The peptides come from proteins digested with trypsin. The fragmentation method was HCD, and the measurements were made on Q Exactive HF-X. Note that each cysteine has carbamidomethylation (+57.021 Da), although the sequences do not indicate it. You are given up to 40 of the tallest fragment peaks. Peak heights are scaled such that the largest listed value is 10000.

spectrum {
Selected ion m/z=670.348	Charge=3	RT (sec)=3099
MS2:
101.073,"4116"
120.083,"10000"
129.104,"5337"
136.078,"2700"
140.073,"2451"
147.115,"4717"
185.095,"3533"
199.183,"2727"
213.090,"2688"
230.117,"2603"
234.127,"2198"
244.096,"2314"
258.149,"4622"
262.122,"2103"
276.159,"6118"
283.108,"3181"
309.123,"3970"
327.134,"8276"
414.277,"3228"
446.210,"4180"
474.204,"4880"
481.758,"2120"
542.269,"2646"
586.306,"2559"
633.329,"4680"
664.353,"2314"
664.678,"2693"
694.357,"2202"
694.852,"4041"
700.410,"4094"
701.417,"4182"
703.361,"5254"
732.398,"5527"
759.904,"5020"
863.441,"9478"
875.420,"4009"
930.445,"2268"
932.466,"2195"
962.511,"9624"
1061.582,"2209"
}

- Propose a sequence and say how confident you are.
  1) QTNFIQDTVVMVNKDEK (prob. 99%)

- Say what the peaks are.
  * 101.073 = a1
* 120.083 = F immonium
* 129.104 = y1-H2O
* 147.115 = y1
* 213.090 = b2-NH3
* 230.117 = b2
* 234.127 = int. NF-CO
* 244.096 = int. QD
* 258.149 = y2-H2O
* 262.122 = int. NF
* 276.159 = y2
* 327.134 = b3-NH3
* 474.204 = b4-NH3
* 481.758 = y8 2+
* 586.306 = b5-H2O
* 633.329 = y5
* 664.678 = precursor-NH3 3+
* 694.357 = y12-H2O 2+
* 694.852 = y12-NH3 2+
* 703.361 = y12 2+
* 732.398 = y6
* 759.904 = y13 2+
* 863.441 = y7
* 930.445 = b8-H2O
* 932.466 = y16-NH3 2+
* 962.511 = y8
* 1061.582 = y9